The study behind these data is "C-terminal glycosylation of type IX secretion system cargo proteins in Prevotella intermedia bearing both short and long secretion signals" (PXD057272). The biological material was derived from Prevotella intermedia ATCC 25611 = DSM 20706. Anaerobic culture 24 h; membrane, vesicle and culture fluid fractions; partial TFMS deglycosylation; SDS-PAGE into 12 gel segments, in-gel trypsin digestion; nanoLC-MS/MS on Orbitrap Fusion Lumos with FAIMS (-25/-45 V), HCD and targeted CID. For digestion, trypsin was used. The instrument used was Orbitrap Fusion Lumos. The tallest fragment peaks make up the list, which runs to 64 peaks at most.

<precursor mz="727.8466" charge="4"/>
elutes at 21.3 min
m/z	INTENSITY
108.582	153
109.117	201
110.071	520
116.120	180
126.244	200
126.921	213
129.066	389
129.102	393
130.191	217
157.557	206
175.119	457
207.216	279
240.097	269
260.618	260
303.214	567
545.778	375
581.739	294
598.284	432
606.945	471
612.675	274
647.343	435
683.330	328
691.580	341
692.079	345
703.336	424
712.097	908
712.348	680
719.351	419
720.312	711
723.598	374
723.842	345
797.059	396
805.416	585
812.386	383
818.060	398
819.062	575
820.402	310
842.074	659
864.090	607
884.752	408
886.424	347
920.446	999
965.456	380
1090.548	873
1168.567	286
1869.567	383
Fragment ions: 175.119 = y1 +R, 303.214 = y2 +K, 647.343 = y5 +SQE, 805.416 = y7 +GT, 920.446 = y8 +D, 1090.548 = y10 +GI, 545.778 = y10²⁺, 818.060 = y22³⁺, 884.752 = y24³⁺ +EA, 129.066 = b2 +GA, 606.945 = b17³⁺, 240.097 = b3-NH3, 110.071 = immonium H
Best hit: GAQEAHEAIRPTDM(ox)SAHGIDGTSQEKR (fairly high, 90%)
Modifications: oxidation on M14; Molecular formula: C117H190N40O45S; Monoisotopic mass: 2907.3529 Da; Error: +1.5 ppm; Matched intensity: 35%; Taxon: Prevotella intermedia; Measured neutral mass: 2907.357 Da; Stretches of unproven order: G1-A2, E4-A5, H6-H17, G18-I19, G21-T22, S23-E25